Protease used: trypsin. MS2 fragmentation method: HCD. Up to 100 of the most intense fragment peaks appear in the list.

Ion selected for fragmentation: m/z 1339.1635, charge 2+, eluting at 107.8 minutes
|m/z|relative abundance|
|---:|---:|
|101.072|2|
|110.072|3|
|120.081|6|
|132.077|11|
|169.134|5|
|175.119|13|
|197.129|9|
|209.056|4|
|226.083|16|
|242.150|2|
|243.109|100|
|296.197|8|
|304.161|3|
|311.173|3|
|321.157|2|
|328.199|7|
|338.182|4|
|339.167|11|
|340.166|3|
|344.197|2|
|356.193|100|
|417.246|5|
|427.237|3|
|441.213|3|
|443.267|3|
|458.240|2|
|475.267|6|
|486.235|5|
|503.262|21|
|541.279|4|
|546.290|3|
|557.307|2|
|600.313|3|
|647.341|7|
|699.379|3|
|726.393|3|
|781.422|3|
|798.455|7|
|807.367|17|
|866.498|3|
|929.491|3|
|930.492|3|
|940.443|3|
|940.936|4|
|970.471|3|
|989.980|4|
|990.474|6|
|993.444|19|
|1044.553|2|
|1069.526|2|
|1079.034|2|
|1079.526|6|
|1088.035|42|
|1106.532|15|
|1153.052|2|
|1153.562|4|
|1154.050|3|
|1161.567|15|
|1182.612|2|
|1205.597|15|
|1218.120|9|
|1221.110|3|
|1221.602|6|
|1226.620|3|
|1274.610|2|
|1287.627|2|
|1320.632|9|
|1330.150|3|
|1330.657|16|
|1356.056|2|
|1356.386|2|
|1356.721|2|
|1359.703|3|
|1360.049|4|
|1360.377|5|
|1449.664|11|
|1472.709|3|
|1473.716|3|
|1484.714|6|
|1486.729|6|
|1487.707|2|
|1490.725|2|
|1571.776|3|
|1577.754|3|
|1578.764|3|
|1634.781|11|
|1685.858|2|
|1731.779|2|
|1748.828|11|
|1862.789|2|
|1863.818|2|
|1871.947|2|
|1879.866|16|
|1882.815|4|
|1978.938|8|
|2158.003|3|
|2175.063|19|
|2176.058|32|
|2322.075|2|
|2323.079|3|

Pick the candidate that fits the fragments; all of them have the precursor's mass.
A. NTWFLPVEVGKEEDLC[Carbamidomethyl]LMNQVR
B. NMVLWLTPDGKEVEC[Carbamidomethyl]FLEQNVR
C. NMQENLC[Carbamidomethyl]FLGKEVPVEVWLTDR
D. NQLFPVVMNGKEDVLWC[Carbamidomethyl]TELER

Option D. Matching b and y ions: 2 for A, 2 for B, 1 for C and 31 for D.

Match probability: 99%
Explained peaks: b_3 356.193; b_2 243.109; y_18++ 1088.035; y_18 13C 2176.058; b_4 503.262; y_18 2175.063; y_7 993.444; y_6 807.367; precursor-NH3++ 1330.657; b_2-NH3 226.083; y_15 1879.866; y_19++ 1161.567; y_8 1106.532; y_9 1205.597; y_1 175.119; y_11 1449.664; b_3-NH3 339.167; y_13 1634.781; y_14 1748.828; internal PV 197.129; y_10 1320.632; y_20++ 1218.120; y_16 1978.938; internal PVV 296.197; a_3 328.199; y_5 647.341; b_7 798.455; a_4 475.267; y_18-NH3++ 1079.526; y_16++ 13C 990.474; imm. F 120.081; internal PV-CO 169.134; b_4-NH3 486.235; y_3 417.246; y_16++ 989.980; y_19-NH3++ 13C 1153.562; b_3-H2O 338.182; internal PVVMN 541.279; y_2 304.161; y_12 13C 1578.764; b_13 13C 1473.716; b_7-NH3 781.422; b_13 1472.709; y_12 1577.754; precursor-H2O++ 1330.150; b_6 699.379; b_5 600.313; y_4 546.290; internal PVVM 427.237; b_14 1571.776; y_15++ 940.443; b_8 13C 930.492; b_8 929.491; internal FPVV 443.267; internal FPV 344.197; y_14-NH3 1731.779; y_18-H2O++ 1079.034; y_19-NH3++ 1153.052; internal QL 242.150; imm. Q 101.072